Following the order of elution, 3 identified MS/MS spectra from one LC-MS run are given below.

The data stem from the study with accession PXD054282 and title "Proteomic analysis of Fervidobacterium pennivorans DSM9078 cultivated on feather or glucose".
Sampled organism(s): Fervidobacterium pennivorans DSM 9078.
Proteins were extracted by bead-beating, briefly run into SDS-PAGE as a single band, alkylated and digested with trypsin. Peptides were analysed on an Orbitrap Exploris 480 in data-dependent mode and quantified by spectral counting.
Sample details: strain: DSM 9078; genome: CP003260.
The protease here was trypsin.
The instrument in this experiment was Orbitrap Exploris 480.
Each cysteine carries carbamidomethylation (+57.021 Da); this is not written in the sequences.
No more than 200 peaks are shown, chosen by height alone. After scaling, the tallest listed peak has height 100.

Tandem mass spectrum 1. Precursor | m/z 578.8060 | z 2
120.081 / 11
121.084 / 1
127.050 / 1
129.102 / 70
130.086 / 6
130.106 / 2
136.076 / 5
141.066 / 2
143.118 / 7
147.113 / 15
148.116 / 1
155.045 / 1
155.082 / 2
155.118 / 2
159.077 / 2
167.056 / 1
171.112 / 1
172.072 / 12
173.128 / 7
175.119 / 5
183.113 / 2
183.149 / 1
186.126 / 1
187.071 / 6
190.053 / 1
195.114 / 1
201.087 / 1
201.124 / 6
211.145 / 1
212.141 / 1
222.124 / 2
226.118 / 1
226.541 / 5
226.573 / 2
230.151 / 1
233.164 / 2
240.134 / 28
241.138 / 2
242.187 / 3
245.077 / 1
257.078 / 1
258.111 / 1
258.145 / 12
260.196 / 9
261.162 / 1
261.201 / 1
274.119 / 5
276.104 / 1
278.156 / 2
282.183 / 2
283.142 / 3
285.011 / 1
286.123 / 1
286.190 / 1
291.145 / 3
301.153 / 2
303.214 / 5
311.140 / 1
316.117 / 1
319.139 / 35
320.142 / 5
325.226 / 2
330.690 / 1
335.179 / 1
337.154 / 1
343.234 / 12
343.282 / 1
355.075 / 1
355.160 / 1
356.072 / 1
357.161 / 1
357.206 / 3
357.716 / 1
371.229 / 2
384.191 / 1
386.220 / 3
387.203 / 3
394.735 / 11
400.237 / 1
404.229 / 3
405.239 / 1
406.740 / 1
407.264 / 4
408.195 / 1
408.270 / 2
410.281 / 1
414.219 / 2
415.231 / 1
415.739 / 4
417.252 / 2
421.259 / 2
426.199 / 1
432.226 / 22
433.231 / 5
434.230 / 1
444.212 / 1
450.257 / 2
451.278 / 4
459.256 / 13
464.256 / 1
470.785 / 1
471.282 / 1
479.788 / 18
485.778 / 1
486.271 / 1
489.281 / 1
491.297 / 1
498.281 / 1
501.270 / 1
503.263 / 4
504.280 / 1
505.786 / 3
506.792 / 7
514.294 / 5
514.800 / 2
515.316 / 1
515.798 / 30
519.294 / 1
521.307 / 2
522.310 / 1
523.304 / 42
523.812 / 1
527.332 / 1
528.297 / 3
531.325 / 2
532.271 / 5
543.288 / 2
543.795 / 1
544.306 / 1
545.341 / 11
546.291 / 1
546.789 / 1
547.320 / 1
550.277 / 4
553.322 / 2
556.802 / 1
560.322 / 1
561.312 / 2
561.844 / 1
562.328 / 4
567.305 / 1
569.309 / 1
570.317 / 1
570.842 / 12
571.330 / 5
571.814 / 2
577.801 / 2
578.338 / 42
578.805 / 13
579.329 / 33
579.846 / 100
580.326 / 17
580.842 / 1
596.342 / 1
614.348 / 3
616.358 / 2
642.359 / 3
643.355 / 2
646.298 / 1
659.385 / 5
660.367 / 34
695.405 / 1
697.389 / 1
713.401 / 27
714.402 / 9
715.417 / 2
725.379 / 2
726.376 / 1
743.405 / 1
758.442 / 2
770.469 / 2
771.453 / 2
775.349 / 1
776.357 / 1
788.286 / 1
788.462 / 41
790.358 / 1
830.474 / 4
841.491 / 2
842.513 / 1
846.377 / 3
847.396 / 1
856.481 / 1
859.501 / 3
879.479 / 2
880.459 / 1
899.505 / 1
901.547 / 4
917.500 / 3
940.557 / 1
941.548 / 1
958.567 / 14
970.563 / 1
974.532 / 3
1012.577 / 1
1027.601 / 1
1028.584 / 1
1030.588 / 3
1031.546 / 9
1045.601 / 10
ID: ADEKPLAPGMK (prob. 90%)
Theoretical neutral mass: 1155.5958 Da
Precursor error: +1.4 ppm
Share of listed intensity explained: 20%
Source protein: Threonylcarbamoyl-AMP synthase (Ferpe_0961, H9UC28)
Order not fixed by the main ion series: none
Fragment ions: {"129.102": "y1-H2O", "130.086": "y1-NH3", "130.106": "y1-H2O isotope", "147.113": "y1", "148.116": "y1 isotope", "159.077": "a2", "187.071": "b2", "278.156": "y2", "316.117": "b3", "335.179": "y3", "357.206": "y7++", "414.219": "y4-H2O", "421.259": "y8++", "426.199": "b4-H2O", "432.226": "y4", "433.231": "y4 isotope", "434.230": "y4 2nd isotope", "444.212": "b4", "485.778": "y9++", "503.263": "y5", "543.288": "y10++", "578.805": "prec++", "616.358": "y6", "697.389": "a7", "713.401": "y7", "714.402": "y7 isotope", "725.379": "b7", "726.376": "b7 isotope", "841.491": "y8"}

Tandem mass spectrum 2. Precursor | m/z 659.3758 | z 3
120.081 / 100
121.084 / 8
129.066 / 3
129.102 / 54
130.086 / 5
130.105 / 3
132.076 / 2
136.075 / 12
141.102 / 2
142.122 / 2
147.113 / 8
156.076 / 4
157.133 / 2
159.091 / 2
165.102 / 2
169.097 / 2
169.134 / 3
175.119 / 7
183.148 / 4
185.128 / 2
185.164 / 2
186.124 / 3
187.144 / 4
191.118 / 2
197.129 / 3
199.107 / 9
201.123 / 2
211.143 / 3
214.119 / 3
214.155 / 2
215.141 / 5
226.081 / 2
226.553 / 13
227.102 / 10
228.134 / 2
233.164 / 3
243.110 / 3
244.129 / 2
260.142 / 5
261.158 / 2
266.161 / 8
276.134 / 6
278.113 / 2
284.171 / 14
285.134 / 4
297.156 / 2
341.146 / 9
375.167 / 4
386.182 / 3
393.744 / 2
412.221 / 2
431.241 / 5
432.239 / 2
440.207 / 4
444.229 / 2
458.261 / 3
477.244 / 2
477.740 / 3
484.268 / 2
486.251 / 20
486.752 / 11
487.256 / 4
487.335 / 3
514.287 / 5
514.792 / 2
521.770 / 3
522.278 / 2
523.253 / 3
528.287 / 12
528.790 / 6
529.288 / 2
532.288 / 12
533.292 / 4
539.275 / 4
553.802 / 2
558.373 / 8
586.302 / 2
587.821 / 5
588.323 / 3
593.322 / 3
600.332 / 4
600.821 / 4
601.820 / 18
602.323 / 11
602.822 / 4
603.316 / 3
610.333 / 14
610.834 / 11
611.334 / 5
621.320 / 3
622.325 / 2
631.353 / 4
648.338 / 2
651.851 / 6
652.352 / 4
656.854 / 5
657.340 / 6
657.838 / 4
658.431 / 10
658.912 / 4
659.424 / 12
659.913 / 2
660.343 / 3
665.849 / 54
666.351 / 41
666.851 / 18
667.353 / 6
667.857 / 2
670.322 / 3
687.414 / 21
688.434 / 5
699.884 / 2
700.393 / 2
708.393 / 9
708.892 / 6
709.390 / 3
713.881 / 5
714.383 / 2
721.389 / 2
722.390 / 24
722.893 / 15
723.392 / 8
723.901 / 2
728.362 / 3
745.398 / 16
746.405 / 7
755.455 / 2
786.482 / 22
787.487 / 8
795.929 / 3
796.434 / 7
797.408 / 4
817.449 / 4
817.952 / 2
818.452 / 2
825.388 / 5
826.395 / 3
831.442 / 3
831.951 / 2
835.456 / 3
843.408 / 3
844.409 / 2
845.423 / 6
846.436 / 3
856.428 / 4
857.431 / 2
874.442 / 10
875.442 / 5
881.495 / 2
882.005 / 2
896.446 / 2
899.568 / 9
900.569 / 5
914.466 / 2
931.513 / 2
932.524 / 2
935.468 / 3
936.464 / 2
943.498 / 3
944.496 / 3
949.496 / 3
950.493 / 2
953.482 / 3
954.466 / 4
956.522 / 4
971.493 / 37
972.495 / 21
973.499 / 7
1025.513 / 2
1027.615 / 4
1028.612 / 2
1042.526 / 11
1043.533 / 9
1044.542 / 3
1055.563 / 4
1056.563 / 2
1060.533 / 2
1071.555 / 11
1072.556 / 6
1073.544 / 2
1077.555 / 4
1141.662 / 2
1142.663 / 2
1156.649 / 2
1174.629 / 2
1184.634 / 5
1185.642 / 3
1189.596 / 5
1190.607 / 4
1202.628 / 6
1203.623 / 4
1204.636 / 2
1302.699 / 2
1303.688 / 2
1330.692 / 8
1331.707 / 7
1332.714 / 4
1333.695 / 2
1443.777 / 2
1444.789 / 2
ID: LTKDYTLNQLVEAALKR (prob. 99%)
Theoretical neutral mass: 1975.1102 Da
Precursor error: -2.4 ppm
Share of listed intensity explained: 13%
Source protein: Uncharacterized protein (Ferpe_1807, H9UEB7)
Order not fixed by the main ion series: L1-T2, T6-L7, A14-K16
Fragment ions: {"136.075": "immonium Y", "175.119": "y1", "187.144": "a2", "197.129": "b2-H2O", "215.141": "b2", "393.744": "y7++", "458.261": "b4", "487.335": "y4", "558.373": "y5", "603.316": "b5-H2O", "621.320": "b5", "622.325": "b5 isotope", "687.414": "y6", "745.398": "b13++", "786.482": "y7", "787.487": "y7 isotope", "817.449": "y14++", "817.952": "y14++ isotope", "818.452": "y14++ 2nd isotope", "835.456": "b7", "881.495": "y15++", "899.568": "y8", "900.569": "y8 isotope", "949.496": "b8", "950.493": "b8 isotope", "1060.533": "b9-NH3", "1077.555": "b9", "1141.662": "y10", "1142.663": "y10 isotope"}

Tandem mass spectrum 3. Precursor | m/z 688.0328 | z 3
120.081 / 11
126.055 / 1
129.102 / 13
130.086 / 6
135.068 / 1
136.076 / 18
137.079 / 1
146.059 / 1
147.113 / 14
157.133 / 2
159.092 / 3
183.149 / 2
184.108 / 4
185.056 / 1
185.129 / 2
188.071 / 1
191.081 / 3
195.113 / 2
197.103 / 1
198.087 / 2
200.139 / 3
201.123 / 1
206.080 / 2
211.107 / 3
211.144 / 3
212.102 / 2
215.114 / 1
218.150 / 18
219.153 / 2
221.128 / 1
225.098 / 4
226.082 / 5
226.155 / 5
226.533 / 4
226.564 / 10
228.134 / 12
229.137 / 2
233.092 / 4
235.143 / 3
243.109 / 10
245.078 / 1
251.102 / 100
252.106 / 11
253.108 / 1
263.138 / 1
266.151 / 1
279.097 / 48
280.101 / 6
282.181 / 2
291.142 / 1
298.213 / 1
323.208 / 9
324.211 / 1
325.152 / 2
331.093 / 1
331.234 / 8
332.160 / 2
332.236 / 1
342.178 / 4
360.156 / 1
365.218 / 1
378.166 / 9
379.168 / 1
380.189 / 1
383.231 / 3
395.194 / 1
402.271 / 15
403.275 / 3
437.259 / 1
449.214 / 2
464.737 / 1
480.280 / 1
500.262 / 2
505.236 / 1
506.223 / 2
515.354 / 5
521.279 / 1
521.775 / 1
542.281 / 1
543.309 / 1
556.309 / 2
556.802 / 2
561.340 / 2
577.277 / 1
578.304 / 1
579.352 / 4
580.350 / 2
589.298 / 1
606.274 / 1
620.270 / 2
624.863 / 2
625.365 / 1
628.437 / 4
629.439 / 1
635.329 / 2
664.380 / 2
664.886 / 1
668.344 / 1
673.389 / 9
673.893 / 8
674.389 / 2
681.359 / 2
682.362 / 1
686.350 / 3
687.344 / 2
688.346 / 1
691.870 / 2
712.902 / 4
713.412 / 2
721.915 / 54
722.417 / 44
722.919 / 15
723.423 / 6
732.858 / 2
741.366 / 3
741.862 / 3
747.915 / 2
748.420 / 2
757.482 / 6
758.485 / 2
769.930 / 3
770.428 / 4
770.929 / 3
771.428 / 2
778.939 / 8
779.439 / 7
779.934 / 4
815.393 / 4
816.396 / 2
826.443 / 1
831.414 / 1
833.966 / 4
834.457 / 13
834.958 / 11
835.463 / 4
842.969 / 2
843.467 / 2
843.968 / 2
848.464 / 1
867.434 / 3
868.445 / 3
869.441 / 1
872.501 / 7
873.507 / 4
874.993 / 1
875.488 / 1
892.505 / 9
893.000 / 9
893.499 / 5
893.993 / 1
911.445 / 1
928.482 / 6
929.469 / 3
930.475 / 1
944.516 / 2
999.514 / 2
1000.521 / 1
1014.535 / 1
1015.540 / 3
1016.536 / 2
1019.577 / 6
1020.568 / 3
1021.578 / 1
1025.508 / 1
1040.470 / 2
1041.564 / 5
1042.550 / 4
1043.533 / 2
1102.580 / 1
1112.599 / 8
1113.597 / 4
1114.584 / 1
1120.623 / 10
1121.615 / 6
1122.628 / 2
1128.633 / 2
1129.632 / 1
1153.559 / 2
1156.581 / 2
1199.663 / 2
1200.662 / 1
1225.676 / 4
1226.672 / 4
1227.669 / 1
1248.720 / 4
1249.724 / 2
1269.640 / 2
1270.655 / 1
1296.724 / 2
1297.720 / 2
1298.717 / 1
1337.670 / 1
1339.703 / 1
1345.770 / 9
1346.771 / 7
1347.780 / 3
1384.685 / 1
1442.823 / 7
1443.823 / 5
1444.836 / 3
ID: DYVQNPPKTFDELIALAK (prob. 99%)
Theoretical neutral mass: 2061.0783 Da
Precursor error: -0.8 ppm
Share of listed intensity explained: 74%
Source protein: Maltose-binding periplasmic protein (Ferpe_0984, H9UC51)
Order not fixed by the main ion series: D1-Y2
Fragment ions: {"120.081": "immonium F", "129.102": "y1-H2O", "130.086": "y1-NH3", "136.076": "immonium Y", "137.079": "immonium Y isotope", "147.113": "y1", "157.133": "internal IA-CO", "184.108": "internal NP-CO", "185.129": "internal IA", "195.113": "internal PP", "200.139": "y2-H2O", "201.123": "y2-NH3", "212.102": "internal NP", "215.114": "internal QN-CO", "218.150": "y2", "219.153": "y2 isotope", "226.155": "internal PK", "228.134": "internal VQ", "229.137": "internal VQ isotope", "235.143": "internal YV-CO", "243.109": "internal QN", "245.078": "internal DE", "251.102": "a2", "252.106": "a2 isotope", "253.108": "a2 2nd isotope", "263.138": "internal YV", "279.097": "b2", "280.101": "b2 isotope", "298.213": "internal LIA", "323.208": "internal PPK", "324.211": "internal PPK isotope", "331.234": "y3", "332.236": "y3 isotope", "342.178": "internal VQN", "360.156": "b3-H2O", "378.166": "b3", "379.168": "b3 isotope", "402.271": "y4", "403.275": "y4 isotope", "505.236": "internal YVQN", "506.223": "b4", "515.354": "y5", "589.298": "internal PKTFD", "620.270": "b5", "624.863": "y11++", "625.365": "y11++ isotope", "628.437": "y6", "629.439": "y6 isotope", "664.380": "y12-H2O++", "664.886": "y12-H2O++ isotope", "673.389": "y12++", "673.893": "y12++ isotope", "674.389": "y12++ 2nd isotope", "686.350": "internal PPKTFD", "721.915": "y13++", "722.417": "y13++ isotope", "722.919": "y13++ 2nd isotope", "723.423": "y13++ 3rd isotope", "757.482": "y7", "758.485": "y7 isotope", "769.930": "y14-H2O++", "770.428": "y14-NH3++", "770.929": "y14-NH3++ isotope", "771.428": "y14-NH3++ 2nd isotope", "778.939": "y14++", "779.439": "y14++ isotope", "779.934": "y14++ 2nd isotope", "833.966": "y15-H2O++", "834.457": "y15-NH3++", "834.958": "y15-NH3++ isotope", "835.463": "y15-NH3++ 2nd isotope", "842.969": "y15++", "843.467": "y15++ isotope", "843.968": "y15++ 2nd isotope", "872.501": "y8", "873.507": "y8 isotope", "892.505": "y16++", "893.000": "y16++ isotope", "893.499": "y16++ 2nd isotope", "893.993": "y16++ 3rd isotope", "1019.577": "y9", "1025.508": "b9-H2O", "1120.623": "y10", "1248.720": "y11", "1249.724": "y11 isotope", "1345.770": "y12", "1346.771": "y12 isotope", "1347.780": "y12 2nd isotope", "1442.823": "y13", "1443.823": "y13 isotope", "1444.836": "y13 2nd isotope"}